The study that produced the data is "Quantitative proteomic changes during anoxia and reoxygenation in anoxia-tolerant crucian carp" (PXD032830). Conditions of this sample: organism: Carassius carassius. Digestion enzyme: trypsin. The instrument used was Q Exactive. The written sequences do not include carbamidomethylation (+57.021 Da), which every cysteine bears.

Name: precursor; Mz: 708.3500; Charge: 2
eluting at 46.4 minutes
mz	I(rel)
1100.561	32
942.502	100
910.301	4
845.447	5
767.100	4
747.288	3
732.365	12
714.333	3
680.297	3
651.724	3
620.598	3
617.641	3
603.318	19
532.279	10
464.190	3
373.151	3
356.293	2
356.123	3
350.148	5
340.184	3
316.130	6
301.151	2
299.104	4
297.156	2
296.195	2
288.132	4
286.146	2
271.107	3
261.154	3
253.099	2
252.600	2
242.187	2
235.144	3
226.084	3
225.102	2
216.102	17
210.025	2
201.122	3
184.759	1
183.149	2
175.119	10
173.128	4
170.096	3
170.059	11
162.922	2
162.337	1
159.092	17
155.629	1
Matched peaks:
175.119,y1 +R
532.279,y4 +TQQ
603.318,y5 +A
732.365,y6 +E
845.447,y7 +L
942.502,y8 +P
1100.561,y10 +GT
316.130,b2 +WE
373.151,b3 +G
288.132,a2
301.151,int. ATQ
340.184,int. PLE
159.092,immonium W
Candidate: WEGTPLEATQQR - firm
Mods: none
Molecular formula: C61H94N18O21
Explained intensity: 65%
Bonds covered: 8 of 11
Precursor neutral mass: 1414.685 Da
Residues whose order the peaks leave open: W1-E2, T9-Q11